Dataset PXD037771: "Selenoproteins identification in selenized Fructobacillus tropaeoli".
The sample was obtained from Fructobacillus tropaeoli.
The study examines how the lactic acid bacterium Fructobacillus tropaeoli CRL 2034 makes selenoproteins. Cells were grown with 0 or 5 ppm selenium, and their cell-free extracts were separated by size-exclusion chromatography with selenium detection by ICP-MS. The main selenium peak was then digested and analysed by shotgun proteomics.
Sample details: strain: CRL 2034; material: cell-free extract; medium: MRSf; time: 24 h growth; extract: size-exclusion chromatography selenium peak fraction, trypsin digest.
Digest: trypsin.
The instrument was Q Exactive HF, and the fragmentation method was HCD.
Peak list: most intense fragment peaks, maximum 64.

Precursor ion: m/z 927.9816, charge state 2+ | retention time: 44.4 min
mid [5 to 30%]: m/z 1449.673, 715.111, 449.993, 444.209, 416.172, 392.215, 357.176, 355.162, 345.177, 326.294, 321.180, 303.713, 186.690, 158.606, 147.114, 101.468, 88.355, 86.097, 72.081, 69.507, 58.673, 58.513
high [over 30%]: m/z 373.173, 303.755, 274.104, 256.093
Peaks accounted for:
147.114 → y1 +K
321.180 → y3 +SS
392.215 → y4 +A
274.104 → b3 +DSA
373.173 → b4 +V
444.209 → b5 +A
256.093 → b3-18
355.162 → b4-18
345.177 → a4
357.176 → VAAD internal
72.081 → imm. V
86.097 → imm. L/I
Match: DSAVAADALVVTGGHVASSK
Conf.: 90%
Monoisotopic mass: 1853.9483 Da
Precursor error: +0.2 ppm
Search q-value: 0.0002
Protein: 16S rRNA (cytosine(967)-C(5))-methyltransferase (FTRO_0012820, A0A3F3GX29)
Observed mass: 1853.949 Da